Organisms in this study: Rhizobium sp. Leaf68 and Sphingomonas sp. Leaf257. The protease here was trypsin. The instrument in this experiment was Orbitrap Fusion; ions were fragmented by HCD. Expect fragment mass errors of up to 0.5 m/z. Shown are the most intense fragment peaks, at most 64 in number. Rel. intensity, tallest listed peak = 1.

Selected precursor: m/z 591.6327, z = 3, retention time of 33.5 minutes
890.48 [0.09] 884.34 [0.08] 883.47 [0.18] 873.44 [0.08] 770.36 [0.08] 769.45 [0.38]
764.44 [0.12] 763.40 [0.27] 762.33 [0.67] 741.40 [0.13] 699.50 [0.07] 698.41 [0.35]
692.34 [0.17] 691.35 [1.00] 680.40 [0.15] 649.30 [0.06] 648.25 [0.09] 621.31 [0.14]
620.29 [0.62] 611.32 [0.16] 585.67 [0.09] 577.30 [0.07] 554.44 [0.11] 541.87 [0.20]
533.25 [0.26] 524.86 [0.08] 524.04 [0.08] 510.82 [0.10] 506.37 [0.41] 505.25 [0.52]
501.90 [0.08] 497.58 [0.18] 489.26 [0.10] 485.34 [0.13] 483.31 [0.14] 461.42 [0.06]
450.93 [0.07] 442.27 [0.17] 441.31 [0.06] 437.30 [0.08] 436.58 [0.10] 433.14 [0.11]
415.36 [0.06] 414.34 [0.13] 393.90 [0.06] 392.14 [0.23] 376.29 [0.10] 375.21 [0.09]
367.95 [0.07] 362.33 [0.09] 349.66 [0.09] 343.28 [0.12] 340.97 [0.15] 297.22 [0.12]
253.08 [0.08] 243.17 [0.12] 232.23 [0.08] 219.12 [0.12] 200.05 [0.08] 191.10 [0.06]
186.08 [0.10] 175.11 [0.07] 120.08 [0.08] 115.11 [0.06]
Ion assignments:
y1 +R	175.11
y2 +G	232.23
y3 +C[Carbamidomethyl]	392.14
y4 +I	505.25
y5 +D	620.29
y6 +A	691.35
y7 +A	762.33
y8 +Q	890.48
b4	483.31
b5 +A	554.44
b6 +G	611.32
b7 +S	698.41
b7++	349.66
b8 +A	769.45
b9 +N	883.47
b9++	442.27
b11++ +QA	541.87
b12++ +A	577.30
b7-H2O	680.40
b8-H2O++	376.29
prec-H2O+++	585.67
y5 M+1	621.31
y6 M+1	692.34
b7 M+1	699.50
y7 M+1	763.40
b8 M+1	770.36
b9 M+1	884.34
Rank 1: LRVNAGSANQAADIC[Carbamidomethyl]GR, near certain, 99%
Modified residues: carbamidomethylation on C15; Elemental formula: C70H121N27O25S; Error: +0.8 ppm; Explained intensity: 61%; Observed mass: 1771.876 Da; Order not fixed by the main ion series: L1-N4